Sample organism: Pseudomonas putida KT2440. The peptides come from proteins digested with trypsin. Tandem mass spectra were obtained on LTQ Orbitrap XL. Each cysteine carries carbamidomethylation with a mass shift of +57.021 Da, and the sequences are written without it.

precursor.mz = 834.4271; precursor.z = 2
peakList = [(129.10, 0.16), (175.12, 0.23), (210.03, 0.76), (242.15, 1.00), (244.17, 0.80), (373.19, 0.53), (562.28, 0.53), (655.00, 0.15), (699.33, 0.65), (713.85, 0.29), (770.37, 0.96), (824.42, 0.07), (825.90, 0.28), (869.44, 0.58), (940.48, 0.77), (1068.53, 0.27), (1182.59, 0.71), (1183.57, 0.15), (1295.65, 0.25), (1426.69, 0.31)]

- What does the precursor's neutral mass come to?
  Computed: 1666.840 Da. Method: (m/z − 1.00728) × 2.

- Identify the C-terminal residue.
  The residue is arginine (R).

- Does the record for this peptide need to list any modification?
  None to report.

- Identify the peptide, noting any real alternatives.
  {"LQMLNQAVAHGAQMR": 0.99}

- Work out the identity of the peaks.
  * 242.15 = b2
* 770.37 = y7
* 940.48 = y9
* 1182.59 = y11
* 699.33 = y6
* 869.44 = y8
* 373.19 = b3
* 562.28 = y5
* 1426.69 = y13
* 713.85 = y13++
* 825.90 = prec-NH3++
* 1068.53 = y10
* 1295.65 = y12
* 175.12 = y1

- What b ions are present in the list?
  b2 and b3.

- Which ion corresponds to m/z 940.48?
  You are looking at y9 at m/z 940.48, which corresponds to the last 9 residues (AVAHGAQMR), charge 1+.

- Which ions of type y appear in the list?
  y1, y5, y6, y7, y8, y9, y10, y11, y12 and y13.